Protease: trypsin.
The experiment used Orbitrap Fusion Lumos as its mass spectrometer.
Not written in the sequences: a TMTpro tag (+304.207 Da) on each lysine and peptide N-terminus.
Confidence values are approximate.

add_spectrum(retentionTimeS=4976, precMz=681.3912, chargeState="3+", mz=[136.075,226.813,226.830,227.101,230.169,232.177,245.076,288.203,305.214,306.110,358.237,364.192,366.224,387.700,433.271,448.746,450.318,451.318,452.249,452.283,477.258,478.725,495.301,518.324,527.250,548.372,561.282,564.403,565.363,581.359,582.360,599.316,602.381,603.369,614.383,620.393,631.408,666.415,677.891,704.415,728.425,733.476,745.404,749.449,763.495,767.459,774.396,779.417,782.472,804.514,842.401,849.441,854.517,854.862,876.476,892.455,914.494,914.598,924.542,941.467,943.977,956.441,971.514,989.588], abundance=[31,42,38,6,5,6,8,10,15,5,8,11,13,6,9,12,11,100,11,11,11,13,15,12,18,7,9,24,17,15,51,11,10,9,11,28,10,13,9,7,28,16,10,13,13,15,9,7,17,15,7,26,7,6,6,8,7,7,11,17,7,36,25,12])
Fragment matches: 305.214 intact tag; 451.318 y1; 452.249 b1; 564.403 y2; 599.316 b2; 763.495 y4; 842.401 b4; 956.441 b5
Top candidate: M(ox)FQDNPLLAQLK
How sure: firm
Precursor error: -0.5 ppm
Cleavages seen: 7 of 11
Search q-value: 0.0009
Probable co-eluting peptide: FLTTM(ox)GYESLMK [z=3] - 565.363 b2; 582.360 y2; 666.415 b3; 767.459 b4; 782.472 y4; 914.494 b5; 971.514 b6